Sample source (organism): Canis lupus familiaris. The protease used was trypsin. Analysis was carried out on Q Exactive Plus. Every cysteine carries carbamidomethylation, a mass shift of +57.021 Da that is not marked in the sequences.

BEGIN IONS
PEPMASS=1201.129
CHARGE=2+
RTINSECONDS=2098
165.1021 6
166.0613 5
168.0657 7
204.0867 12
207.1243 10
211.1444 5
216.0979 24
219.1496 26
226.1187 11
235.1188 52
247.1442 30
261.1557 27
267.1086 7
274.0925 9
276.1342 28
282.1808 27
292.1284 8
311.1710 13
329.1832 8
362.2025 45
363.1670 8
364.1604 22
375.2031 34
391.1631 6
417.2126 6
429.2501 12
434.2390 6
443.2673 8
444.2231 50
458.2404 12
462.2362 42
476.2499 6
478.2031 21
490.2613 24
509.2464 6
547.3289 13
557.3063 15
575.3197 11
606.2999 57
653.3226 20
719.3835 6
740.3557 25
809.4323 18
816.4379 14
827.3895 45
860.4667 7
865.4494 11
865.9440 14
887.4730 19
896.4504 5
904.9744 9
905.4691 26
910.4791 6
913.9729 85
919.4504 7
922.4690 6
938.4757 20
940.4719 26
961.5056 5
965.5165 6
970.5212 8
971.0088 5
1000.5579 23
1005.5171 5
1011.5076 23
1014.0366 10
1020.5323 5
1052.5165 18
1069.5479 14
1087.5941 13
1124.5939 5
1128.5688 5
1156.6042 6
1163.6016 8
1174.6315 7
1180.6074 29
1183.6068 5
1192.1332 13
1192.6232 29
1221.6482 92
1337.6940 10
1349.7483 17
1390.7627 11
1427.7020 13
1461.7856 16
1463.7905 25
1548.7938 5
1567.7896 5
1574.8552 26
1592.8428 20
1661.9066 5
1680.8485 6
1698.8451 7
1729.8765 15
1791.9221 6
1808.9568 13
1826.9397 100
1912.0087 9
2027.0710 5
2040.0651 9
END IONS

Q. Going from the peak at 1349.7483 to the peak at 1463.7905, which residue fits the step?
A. Between the peaks lies a gap of 114.0422, matching asparagine (N), for which the residue mass is 114.0429.

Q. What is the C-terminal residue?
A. Lysine, symbol K.

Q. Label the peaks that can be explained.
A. 261.1557 is y2 +NK | 362.2025 is y3 +T | 490.2613 is y4 +Q | 653.3226 is y5 +Y | 740.3557 is y6 +S | 827.3895 is y7 +S | 940.4719 is y8 +L | 1011.5076 is y9 +A | 1124.5939 is y10 +L | 1221.6482 is y11 +P | 1349.7483 is y12 +K | 1463.7905 is y13 +N | 1592.8428 is y14 +E | 1729.8765 is y15 +H | 865.4494 is y15++ | 1826.9397 is y16 +P | 913.9729 is y16++ | 970.5212 is y17++ +L | 2027.0710 is y18 +S | 1014.0366 is y18++ | 247.1442 is b2 +VF | 375.2031 is b3 +Q | 462.2362 is b4 +S | 575.3197 is b5 +L | 809.4323 is b7 +PH | 938.4757 is b8 +E | 1052.5165 is b9 +N | 1180.6074 is b10 +K | 1390.7627 is b12 +PL | 1461.7856 is b13 +A | 1574.8552 is b14 +L | 1661.9066 is b15 +S | 1912.0087 is b17 +SY | 2040.0651 is b18 +Q | 1020.5323 is b18++ | 922.4690 is y8-H2O | 1808.9568 is y16-H2O | 904.9744 is y16-H2O++ | 905.4691 is y16-NH3++ | 961.5056 is y17-H2O++ | 1005.5171 is y18-NH3++ | 1069.5479 is y19-NH3++ | 444.2231 is b4-H2O | 557.3063 is b5-H2O | 1163.6016 is b10-NH3 | 219.1496 is a2 | 434.2390 is a4 | 910.4791 is a8 | 1192.1332 is precursor-H2O++ | 1192.6232 is precursor-NH3++ | 207.1243 is internal PH-CO | 211.1444 is internal LP | 216.0979 is internal QS | 235.1188 is internal PH | 267.1086 is internal HE | 276.1342 is internal FQ | 282.1808 is internal PLA | 292.1284 is internal YQ | 311.1710 is internal QSL-H2O | 329.1832 is internal QSL | 363.1670 is internal FQS | 364.1604 is internal PHE | 476.2499 is internal FQSL | 478.2031 is internal PHEN | 509.2464 is internal HENK | 606.2999 is internal PHENK | 865.9440 is y15++ 13C

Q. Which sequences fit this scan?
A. VFQSLPHENKPLALSSYQTNK, secure

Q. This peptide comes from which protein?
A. Cystatin B (CSTB, A0A8C0PP51), residues 69 to 89.

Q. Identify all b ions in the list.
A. b2, b3, b4, b5, b7, b8, b9, b10, b12, b13, b14, b15, b17 and b18.

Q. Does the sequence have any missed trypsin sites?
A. Count: 0.

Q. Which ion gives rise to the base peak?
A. m/z 1826.9397 is assigned as y16, that is, the last 16 residues (PHENKPLALSSYQTNK), charge 1+.